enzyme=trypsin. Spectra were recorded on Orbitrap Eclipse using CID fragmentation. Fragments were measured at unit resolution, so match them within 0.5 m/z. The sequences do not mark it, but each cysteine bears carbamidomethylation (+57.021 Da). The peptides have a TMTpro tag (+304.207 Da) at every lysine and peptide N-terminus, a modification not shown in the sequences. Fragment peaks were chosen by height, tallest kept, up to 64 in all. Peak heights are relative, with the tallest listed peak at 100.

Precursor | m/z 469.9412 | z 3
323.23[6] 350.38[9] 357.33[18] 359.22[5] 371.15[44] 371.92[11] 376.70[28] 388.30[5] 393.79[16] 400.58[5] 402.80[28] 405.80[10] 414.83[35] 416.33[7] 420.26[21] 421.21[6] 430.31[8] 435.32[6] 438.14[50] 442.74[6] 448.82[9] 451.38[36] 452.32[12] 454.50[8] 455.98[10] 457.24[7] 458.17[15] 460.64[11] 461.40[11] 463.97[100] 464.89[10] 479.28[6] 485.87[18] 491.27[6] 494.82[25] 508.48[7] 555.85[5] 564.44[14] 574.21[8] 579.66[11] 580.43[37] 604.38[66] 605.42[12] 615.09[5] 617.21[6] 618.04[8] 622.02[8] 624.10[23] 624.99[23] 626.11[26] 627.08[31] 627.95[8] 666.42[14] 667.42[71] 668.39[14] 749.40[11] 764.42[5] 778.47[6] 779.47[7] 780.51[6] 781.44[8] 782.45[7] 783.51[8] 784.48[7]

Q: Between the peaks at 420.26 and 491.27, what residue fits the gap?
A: Observed 71.01, residue mass 71.04, matched to alanine (A).

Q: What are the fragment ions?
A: 451.38 y(1) +K; 580.43 y(2) +E; 667.42 y(3) +S; 402.80 y(4)^2+ +H; 494.82 y(6)^2+ +AL; 420.26 b(1) +D; 491.27 b(2) +A; 604.38 b(3) +L; 371.15 b(4)^2+ +H; 414.83 b(5)^2+ +S; 479.28 b(6)^2+ +E; 405.80 b(5)-H2O^2+; 463.97 precursor-H2O^3+; 421.21 b(1) isotope; 452.32 y(1) isotope; 605.42 b(3) isotope; 668.39 y(3) isotope

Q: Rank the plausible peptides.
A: DALHSEK (almost certain)

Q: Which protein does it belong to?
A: Protein diaphanous homolog 1 (DIAPH1, O60610), residues 521 to 527.